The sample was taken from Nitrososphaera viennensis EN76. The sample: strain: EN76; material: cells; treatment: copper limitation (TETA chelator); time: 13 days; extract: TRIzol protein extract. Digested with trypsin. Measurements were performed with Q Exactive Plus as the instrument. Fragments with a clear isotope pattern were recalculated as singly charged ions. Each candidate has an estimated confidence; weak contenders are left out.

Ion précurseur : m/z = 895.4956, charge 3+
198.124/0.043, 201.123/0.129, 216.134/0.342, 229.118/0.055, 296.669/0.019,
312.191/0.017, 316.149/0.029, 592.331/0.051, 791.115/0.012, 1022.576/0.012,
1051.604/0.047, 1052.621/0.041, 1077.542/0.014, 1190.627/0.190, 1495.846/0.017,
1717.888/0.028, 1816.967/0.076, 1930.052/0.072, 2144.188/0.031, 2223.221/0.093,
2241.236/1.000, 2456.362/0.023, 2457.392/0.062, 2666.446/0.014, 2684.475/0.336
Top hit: DISKPTLIVANKVDLPTATDNFRR, probability 90%
Modifications: none
Molecular formula: C118H198N34O37
Calculated mass: 2683.4657 Da
Share of listed intensity explained: 93%
Backbone bonds with an ion: 10 of 23
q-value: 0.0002
From protein: Putative GTP binding protein (NVIE_006170, A0A060HHK9)
Protein's organism: Nitrososphaera viennensis
Residues whose order the peaks leave open: D1-I2, T6-L7, A10-D14, P16-D20, N21-R24
Peak identities:
198.124 internal-SK-H2O
201.123 a2
216.134 internal-SK
229.118 b2
296.669 y4++
312.191 internal-PTL
316.149 b3
592.331 y4
1077.542 y9
1190.627 y10
1717.888 y15
1816.967 y16
1930.052 y17
2144.188 y19
2223.221 y20-H2O
2241.236 y20
2456.362 y22
2684.475 p